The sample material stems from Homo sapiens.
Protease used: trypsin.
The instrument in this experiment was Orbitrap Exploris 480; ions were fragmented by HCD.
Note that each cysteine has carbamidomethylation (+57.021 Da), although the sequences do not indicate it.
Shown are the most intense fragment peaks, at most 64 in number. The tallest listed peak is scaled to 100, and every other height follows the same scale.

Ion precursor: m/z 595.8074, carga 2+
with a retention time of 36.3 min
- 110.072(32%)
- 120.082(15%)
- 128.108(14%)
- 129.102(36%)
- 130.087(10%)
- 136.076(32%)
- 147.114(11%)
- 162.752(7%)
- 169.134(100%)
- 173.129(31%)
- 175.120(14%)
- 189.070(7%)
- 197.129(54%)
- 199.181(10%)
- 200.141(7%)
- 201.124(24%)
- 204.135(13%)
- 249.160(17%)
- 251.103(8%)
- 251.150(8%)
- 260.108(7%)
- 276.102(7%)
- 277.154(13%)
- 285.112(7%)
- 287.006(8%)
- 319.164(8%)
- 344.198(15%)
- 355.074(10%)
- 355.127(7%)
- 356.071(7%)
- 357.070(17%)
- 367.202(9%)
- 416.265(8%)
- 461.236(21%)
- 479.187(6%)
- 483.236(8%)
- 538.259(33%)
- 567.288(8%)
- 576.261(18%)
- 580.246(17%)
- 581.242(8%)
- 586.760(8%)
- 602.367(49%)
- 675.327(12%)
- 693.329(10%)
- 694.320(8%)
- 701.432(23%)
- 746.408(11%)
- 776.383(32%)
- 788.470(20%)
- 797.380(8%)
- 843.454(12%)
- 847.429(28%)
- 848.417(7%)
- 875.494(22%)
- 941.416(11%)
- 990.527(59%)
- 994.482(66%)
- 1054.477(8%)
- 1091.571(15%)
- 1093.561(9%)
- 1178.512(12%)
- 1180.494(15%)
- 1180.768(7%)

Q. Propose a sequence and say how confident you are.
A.
1. PVFATVDGQEK (firm)

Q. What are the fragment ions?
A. 147.114 = y1, 461.236 = y4, 576.261 = y5, 675.327 = y6, 776.383 = y7, 847.429 = y8, 994.482 = y9, 1093.561 = y10, 197.129 = b2, 344.198 = b3, 129.102 = y1-H2O, 130.087 = y1-NH3, 169.134 = a2, 120.082 = immonium F

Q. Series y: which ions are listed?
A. y1, y4, y5, y6, y7, y8, y9 and y10.

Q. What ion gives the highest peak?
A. m/z 169.134 = a2; the first 2 residues (PV), charge 1+, minus CO.

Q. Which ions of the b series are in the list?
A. b2 and b3.